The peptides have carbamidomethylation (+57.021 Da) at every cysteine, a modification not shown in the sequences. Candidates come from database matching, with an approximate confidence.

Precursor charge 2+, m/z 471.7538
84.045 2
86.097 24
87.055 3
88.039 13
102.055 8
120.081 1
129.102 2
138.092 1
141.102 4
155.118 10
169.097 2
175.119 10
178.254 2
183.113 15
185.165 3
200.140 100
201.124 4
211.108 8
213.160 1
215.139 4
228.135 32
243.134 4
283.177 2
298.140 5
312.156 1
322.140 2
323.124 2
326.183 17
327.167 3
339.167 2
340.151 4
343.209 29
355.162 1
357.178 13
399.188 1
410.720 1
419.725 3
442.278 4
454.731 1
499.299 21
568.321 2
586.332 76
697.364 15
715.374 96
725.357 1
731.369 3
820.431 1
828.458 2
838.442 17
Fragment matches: E-18 immonium (84.045); L/I immonium (86.097); a1 (87.055); E immonium (102.055); PA-28 internal (141.102); PA internal (169.097); y1 (175.119); a2 (200.140); b2-17 (211.108); LE-28 internal (215.139); b2 (228.135); LE internal (243.134); y3-17 (326.183); b3-18 (339.167); b3-17 (340.151); y3 (343.209); b3 (357.178); y4 (442.278); y5 (499.299); y6-18 (568.321); y6 (586.332); y7 (715.374); y8 (828.458)
Top candidate: NLESGVPAR
Match confidence: 0.99
Modified residues: none
Precursor mass error: +0.0 ppm
Bond coverage: 7 of 8
Specificity: one end was not made by the enzyme
Order not shown by the fragments: P7-A8

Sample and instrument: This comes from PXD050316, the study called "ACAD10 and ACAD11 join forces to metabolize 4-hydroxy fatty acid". The material is from Homo sapiens. Conditions of this sample: material: cell lysate affinity pull-down; extract: anti-HA pull-down. Cleavage enzyme: trypsin. Instrument used: Orbitrap Fusion Lumos. Fragmentation used: HCD.